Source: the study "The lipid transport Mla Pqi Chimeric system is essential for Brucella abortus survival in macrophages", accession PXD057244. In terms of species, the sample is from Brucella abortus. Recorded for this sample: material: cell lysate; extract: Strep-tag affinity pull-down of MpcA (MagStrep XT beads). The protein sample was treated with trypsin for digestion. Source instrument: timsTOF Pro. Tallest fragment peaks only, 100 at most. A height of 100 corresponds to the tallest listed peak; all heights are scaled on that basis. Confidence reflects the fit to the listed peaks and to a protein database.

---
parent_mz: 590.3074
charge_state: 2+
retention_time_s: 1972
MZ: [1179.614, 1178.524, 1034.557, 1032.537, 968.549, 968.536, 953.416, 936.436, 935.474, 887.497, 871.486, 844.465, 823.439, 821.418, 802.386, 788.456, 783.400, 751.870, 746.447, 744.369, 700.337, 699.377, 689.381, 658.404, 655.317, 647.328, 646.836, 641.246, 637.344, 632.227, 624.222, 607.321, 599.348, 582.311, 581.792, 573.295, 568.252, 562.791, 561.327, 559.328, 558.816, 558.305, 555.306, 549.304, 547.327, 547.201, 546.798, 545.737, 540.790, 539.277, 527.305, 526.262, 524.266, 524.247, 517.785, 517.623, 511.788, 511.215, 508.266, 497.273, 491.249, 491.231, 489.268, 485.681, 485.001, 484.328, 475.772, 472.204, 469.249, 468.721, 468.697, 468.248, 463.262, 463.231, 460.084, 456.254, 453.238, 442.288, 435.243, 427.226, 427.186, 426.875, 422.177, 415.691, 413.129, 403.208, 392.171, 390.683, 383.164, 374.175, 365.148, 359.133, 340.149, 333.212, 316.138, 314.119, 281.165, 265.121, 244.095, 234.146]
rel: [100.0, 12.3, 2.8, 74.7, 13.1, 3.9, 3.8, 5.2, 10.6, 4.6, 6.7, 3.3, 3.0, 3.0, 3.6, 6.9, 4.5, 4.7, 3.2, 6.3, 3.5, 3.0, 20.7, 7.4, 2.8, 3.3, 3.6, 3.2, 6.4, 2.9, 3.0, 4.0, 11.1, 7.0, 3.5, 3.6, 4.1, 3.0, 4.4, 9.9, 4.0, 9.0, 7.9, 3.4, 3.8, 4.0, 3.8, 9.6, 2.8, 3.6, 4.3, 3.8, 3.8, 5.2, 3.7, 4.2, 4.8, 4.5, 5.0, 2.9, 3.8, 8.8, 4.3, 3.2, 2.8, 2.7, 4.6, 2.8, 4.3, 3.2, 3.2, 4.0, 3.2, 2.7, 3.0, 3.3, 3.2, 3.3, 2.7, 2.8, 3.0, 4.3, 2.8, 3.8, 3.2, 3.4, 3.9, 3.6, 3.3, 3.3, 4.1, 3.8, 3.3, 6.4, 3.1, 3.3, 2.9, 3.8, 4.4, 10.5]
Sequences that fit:
  FPM[Oxidation]VVQEVSK - 0.99
Chemical formula: C53H86N12O16S
Monoisotopic mass: 1178.6005 Da
Precursor mass error: -0.3 ppm
Explained intensity: 45%
Cleavages seen: 6 of 9
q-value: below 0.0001
Protein match: Leu/Ile/Val-binding protein homolog 4 (BruAb2_0024, Q57A58)
Taxon: Brucella abortus
Order taken from the database: V5-E7, S9-K10
Marked peaks:
234.146: y2
333.212: y3
392.171: b3
468.248: y8++
491.231: b4
508.266: y9-NH3++
558.305: precursor-CH4SO++
573.295: y5-NH3
581.792: precursor-NH3++
689.381: y6
700.337: b6-H2O
783.400: b7-CH4SO
788.456: y7
871.486: y8-CH4SO
935.474: y8
968.536: y9-CH4SO
1032.537: y9
1179.614: precursor